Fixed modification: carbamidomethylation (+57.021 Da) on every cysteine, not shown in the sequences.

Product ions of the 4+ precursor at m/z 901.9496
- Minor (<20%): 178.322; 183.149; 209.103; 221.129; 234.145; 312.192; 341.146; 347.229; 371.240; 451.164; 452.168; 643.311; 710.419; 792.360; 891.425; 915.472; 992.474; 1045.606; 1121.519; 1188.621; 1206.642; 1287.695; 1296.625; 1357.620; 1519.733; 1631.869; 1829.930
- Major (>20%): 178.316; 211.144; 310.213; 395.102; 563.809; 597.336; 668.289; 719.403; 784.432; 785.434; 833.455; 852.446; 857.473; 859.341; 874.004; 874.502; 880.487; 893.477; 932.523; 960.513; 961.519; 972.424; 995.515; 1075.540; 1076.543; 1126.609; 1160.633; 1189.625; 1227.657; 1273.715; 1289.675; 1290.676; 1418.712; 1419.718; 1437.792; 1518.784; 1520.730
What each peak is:
y7: 833.455
y8: 932.523
y9: 1045.606
y10: 1160.633
y11: 1273.715
b2: 209.103
b8: 859.341
b9: 972.424
b13: 1357.620
Assignment: AHAADFDMITNGIKNETDTSAQIDIVNQM(ox)ILAK (highly likely, 90%)
PTMs: oxidation on M29
Calculated mass: 3603.7549 Da
Precursor error: +4.0 ppm
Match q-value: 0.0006
Precursor neutral mass: 3603.769 Da
Order not shown by the fragments: A1-H2, A3-M8, T10-I13, K14-Q22, N27-K33

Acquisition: Recorded for this sample: organism: Homo sapiens; method: Orbitrap Fusion Lumos, trypsin digest, EThcD. Proteolytic enzyme: trypsin. These are HCD spectra.